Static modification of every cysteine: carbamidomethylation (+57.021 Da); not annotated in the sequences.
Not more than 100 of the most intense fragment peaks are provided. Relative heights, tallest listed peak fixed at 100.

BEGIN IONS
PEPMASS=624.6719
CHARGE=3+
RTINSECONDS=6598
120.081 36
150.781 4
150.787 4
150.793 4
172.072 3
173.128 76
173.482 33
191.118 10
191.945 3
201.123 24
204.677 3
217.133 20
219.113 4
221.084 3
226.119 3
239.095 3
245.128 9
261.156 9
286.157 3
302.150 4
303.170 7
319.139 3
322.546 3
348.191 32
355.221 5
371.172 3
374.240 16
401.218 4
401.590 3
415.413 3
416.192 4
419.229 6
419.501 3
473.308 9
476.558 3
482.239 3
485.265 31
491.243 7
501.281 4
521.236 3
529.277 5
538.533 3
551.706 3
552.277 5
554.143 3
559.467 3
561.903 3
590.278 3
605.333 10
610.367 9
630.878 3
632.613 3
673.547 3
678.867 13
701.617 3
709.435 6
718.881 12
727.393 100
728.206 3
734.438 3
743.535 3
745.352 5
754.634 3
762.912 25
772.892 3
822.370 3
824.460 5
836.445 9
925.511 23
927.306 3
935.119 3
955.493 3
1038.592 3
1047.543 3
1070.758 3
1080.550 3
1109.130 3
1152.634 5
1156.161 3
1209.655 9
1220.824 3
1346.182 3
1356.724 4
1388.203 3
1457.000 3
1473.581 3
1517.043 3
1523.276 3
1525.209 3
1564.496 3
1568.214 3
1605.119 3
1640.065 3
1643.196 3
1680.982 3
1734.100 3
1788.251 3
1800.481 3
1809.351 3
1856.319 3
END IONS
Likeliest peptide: SLFAPFGNITDVHVLNK (prob. 99%)
Chemical formula: C87H134N22O24 | Precursor mass error: -0.1 ppm | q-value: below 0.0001 | Observed mass: 1870.994 Da | Order taken from the database: S1-L2, N16-K17
Annotation:
120.081 → immonium F
172.072 → int GN
173.128 → a_2
191.118 → int FA-CO
201.123 → b_2
217.133 → int PF-CO
219.113 → int FA
245.128 → int PF
261.156 → y_2
302.150 → int PFG
319.139 → int FGN
348.191 → b_3
355.221 → y_6 2+
374.240 → y_3
401.218 → b_4-H2O
416.192 → int PFGN
419.229 → b_4
473.308 → y_4
529.277 → int PFGNI
605.333 → y_11 2+
610.367 → y_5
678.867 → y_12 2+
709.435 → y_6
718.881 → y_13-NH3 2+
727.393 → y_13 2+
762.912 → y_14 2+
824.460 → y_7
836.445 → y_15 2+
925.511 → y_8
1038.592 → y_9
1152.634 → y_10
1209.655 → y_11
1356.724 → y_12

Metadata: Species of origin: Chlamydomonas reinhardtii. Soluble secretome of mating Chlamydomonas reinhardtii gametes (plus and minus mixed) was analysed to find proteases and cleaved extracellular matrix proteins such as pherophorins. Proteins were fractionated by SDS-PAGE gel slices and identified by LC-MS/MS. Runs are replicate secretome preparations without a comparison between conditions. Protease: trypsin. Acquisition details: instrument Orbitrap Fusion, fragmentation HCD.